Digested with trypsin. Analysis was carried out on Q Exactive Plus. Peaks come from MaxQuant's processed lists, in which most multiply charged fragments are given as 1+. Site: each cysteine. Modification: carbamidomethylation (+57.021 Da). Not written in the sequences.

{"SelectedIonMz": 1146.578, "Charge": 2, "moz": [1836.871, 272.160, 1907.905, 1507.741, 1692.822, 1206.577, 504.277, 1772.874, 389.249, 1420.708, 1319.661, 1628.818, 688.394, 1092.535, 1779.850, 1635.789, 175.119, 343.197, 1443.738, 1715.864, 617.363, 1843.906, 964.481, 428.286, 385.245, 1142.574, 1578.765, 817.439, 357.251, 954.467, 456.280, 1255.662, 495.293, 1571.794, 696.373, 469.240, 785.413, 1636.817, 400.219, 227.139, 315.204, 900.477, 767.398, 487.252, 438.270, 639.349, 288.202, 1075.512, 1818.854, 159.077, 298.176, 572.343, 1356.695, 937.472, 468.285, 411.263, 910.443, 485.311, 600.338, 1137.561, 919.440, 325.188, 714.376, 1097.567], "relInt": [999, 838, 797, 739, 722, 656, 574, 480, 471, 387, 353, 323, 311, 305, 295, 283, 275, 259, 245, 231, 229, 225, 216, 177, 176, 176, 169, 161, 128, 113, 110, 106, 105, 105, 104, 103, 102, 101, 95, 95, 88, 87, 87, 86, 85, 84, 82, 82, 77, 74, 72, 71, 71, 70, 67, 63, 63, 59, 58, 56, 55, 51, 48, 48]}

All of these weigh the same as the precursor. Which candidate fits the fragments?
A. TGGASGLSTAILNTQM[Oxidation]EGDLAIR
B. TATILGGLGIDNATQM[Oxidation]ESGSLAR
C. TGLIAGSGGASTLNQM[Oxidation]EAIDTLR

C

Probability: 0.99
Peak labels:
175.119	y1 +R
288.202	y2 +L
389.249	y3 +T
504.277	y4 +D
617.363	y5 +I
688.394	y6 +A
817.439	y7 +E
964.481	y8 +M[Oxidation]
1092.535	y9 +Q
1206.577	y10 +N
1319.661	y11 +L
1420.708	y12 +T
1507.741	y13 +S
1578.765	y14 +A
1635.789	y15 +G
1692.822	y16 +G
1779.850	y17 +S
1836.871	y18 +G
1907.905	y19 +A
954.467	y19++
159.077	b2 +TG
272.160	b3 +L
385.245	b4 +I
456.280	b5 +A
600.338	b7 +GS
714.376	b9 +GG
785.413	b10 +A
487.252	y4-NH3
900.477	y8-CH4SO
1075.512	y9-NH3
1142.574	y10-CH4SO
1255.662	y11-CH4SO
1443.738	y13-CH4SO
1571.794	y15-CH4SO
1628.818	y16-CH4SO
1715.864	y17-CH4SO
1772.874	y18-CH4SO
1818.854	y18-H2O
1843.906	y19-CH4SO
438.270	b5-H2O
495.293	b6-H2O
639.349	b8-H2O
696.373	b9-H2O
767.398	b10-H2O
357.251	a4
428.286	a5
572.343	a7
1137.561	p-H2O++